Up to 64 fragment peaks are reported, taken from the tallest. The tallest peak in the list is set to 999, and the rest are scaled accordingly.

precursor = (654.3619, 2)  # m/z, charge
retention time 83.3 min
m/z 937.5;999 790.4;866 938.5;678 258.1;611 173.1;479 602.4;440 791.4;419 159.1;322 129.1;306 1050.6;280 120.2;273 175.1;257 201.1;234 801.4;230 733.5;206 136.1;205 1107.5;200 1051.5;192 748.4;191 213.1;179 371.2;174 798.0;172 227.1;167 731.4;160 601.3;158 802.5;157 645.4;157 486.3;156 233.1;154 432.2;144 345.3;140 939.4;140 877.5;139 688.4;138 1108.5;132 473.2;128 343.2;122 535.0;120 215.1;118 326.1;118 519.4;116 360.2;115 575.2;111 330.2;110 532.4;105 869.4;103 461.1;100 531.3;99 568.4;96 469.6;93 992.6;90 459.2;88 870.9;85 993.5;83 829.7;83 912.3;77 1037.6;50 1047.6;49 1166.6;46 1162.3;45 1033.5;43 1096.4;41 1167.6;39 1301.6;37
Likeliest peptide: SGLLFGMGLSGIR
Posterior probability: 0.99
Competing matches: none
Theoretical neutral mass: 1306.7067 Da; Precursor error: +1.9 ppm; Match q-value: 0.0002; Observed mass: 1306.709 Da; Order taken from the database: S1-L3, G8-L9, G11-I12
Assignments:
120.2	immonium F
175.1	y1+
258.1	b3+
343.2	a4+
345.3	y3+
371.2	b4+
432.2	y4+
575.2	b6+
602.4	y6+
645.4	precursor-H2O++
688.4	b7-H2O+
733.5	y7+
790.4	y8+
791.4	y8+ isotope
937.5	y9+
938.5	y9+ isotope
1033.5	y10-NH3+
1050.6	y10+
1051.5	y10+ isotope

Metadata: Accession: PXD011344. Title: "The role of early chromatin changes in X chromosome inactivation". Species of origin: Mus musculus. Digested with trypsin. Instrument: Orbitrap Fusion (fragmentation by HCD). Expect fragment mass errors of up to 0.5 m/z.